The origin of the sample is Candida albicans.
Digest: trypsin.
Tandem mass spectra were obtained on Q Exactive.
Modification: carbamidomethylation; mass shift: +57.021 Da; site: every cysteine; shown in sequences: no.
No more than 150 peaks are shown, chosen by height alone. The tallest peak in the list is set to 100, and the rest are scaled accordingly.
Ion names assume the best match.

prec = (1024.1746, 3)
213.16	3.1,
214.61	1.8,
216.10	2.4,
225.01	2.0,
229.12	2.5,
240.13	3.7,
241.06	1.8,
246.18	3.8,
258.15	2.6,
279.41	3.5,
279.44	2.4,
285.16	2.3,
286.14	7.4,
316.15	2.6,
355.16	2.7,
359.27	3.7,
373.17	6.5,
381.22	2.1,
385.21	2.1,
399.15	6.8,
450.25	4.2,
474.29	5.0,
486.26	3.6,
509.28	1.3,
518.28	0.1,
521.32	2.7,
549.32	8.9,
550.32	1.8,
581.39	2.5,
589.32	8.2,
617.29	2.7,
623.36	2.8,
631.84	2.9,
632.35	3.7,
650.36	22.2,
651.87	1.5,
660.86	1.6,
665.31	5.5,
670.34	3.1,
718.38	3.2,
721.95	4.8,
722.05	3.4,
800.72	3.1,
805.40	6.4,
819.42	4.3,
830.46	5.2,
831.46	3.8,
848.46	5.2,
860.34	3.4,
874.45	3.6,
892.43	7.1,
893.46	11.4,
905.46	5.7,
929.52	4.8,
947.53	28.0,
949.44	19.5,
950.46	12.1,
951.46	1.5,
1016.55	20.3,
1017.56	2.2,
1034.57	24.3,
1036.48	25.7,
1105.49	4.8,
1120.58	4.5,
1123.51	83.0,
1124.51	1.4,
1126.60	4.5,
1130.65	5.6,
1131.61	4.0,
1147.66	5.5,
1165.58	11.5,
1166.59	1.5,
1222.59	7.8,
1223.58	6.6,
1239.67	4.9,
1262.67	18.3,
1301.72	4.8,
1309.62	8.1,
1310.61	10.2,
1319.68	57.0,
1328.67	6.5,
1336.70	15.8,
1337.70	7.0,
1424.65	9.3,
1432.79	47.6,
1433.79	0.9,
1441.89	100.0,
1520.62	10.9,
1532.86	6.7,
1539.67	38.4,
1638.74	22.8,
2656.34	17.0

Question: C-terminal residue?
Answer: It is lysine (K).

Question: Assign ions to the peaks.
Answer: y2 at 246.18 | y3 at 359.27 | y4 at 474.29 | y5 at 589.32 | y7 at 805.40 | y8 at 892.43 | y9 at 949.44 | y10 at 1036.48 | y11 at 1123.51 | y12 at 1222.59 | y13 at 1309.62 | y14 at 1424.65 | y15 at 1539.67 | y16 at 1638.74 | b5 at 450.25 | b6 at 549.32 | b7 at 650.36 | b9 at 848.46 | b10 at 947.53 | b11 at 1034.57 | b12 at 1147.66 | b13 at 1262.67 | b13^2 at 631.84 | b14 at 1319.68 | b15 at 1432.79 | y11-18 at 1105.49 | b7-18 at 632.35 | b9-18 at 830.46 | b10-18 at 929.52 | b11-18 at 1016.55 | a6 at 521.32 | int IV at 213.16 | int ID at 229.12 | int IDG at 286.14 | int SID at 316.15 | int SIDG at 373.17 | int PTVS at 385.21 | b6+i at 550.32 | b9-18+i at 831.46 | b11-18+i at 1017.56 | y11+i at 1124.51 | b15+i at 1433.79

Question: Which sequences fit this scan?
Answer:
  GVGVHVTPTVSIDGIVDDSVSSGSSEDDLVK: 0.99

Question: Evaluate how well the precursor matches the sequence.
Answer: Calculation gives m/z 1024.1736, hence an error of +1.0 ppm.